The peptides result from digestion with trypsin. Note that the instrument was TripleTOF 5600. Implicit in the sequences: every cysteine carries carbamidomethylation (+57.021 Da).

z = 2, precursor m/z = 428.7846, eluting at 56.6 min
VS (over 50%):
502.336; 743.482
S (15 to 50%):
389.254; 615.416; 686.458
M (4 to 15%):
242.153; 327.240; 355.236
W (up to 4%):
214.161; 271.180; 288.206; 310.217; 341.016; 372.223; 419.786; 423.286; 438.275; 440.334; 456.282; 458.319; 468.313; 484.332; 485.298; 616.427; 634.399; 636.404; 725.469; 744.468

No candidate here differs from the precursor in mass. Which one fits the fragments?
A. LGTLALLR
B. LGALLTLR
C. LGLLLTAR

(B)
Matched b and y fragment ions: 4 for A, 9 for B and 2 for C.

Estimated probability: 0.99
Assigned peaks: 743.482 is y7; 502.336 is y4; 615.416 is y5; 686.458 is y6; 389.254 is y3; 242.153 is b3; 327.240 is a4; 355.236 is b4; 288.206 is y2; 484.332 is y4-H2O; 372.223 is y3-NH3; 468.313 is b5; 419.786 is precursor-H2O++; 725.469 is y7-H2O; 271.180 is y2-NH3